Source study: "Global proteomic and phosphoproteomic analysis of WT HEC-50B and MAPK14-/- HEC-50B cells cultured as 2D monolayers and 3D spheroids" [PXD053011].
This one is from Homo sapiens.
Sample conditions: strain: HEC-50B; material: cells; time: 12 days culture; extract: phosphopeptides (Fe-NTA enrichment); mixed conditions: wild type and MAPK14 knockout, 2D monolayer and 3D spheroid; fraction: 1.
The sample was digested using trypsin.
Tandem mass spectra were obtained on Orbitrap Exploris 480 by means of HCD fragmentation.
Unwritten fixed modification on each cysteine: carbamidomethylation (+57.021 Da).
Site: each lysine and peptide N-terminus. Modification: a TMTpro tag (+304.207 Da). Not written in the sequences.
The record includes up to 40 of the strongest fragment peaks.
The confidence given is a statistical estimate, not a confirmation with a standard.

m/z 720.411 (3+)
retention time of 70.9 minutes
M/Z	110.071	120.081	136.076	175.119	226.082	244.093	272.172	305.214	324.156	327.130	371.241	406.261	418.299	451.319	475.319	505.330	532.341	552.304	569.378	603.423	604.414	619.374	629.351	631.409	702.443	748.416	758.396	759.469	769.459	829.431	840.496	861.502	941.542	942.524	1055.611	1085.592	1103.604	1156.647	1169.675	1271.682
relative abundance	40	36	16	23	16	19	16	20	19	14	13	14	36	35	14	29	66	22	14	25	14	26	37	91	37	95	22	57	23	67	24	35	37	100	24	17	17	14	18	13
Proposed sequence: TVNELQNLSSAEVVVPR - 0.90
Mods: only the fixed ones
Calculated mass: 2158.1918 Da
Explained intensity: 27%
Cleavages seen: 11 of 16
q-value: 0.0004
Protein match: Insulin-like growth factor 2 mRNA-binding protein 3 (IGF2BP3, O00425)
Protein positions: 509-525
Organism: Homo sapiens
Observed mass: 2158.211 Da
Residues whose order the peaks leave open: Q6-N7, L8-S10, A11-E12
Fragment assignments:
ion	m/z
y1	175.119
y2	272.172
cleaved tag	305.214
y3	371.241
b1	406.261
b2	505.330
y5	569.378
b3	619.374
b4	748.416
y7	769.459
b5	861.502
b7-H2O	1085.592
b7	1103.604
Probable second peptide in the scan: IGGVQQDTILAEGLHFR (3+), giving b2 475.319, b3 532.341, y5 629.351, b4 631.409, y6 758.396, b5 759.469, y7 829.431, y10 1156.647, y11 1271.682